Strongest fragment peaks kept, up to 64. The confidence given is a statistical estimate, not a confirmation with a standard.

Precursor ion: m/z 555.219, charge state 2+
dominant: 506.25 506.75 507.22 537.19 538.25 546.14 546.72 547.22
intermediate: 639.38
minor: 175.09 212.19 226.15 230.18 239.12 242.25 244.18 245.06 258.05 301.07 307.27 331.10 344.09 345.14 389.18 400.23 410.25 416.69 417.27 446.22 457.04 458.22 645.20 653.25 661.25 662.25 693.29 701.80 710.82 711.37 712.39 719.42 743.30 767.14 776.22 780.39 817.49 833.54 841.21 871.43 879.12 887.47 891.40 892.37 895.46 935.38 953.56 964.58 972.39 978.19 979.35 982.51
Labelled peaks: 661.25 y5; 331.10 y5(2+); 891.40 y7 +DD; 446.22 y7(2+); 935.38 b8; 546.14 parent-18(2+); 662.25 y5 iso1
Rank 1: MSDDHGYER, 0.90
PTMs: none
Molecular formula: C44H64N14O18S
Calculated monoisotopic mass: 1108.4244 Da
Explained intensity: 12%
Source protein: Serine/arginine (SR)-type shuttling mRNA binding protein HRB1 (HRB1, P38922)
Taxon: Saccharomyces cerevisiae
Precursor neutral mass: 1108.423 Da

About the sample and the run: Species: Saccharomyces cerevisiae. The sample: material: Rad3-protein A immunoprecipitate (TFIIH) from whole-cell extract; medium: CSM minus leucine; extract: IgG pull-down, TEV elution, trypsin digest. Protease: trypsin. The experiment used Orbitrap Eclipse as its mass spectrometer. Expect fragment mass errors of up to 0.5 m/z.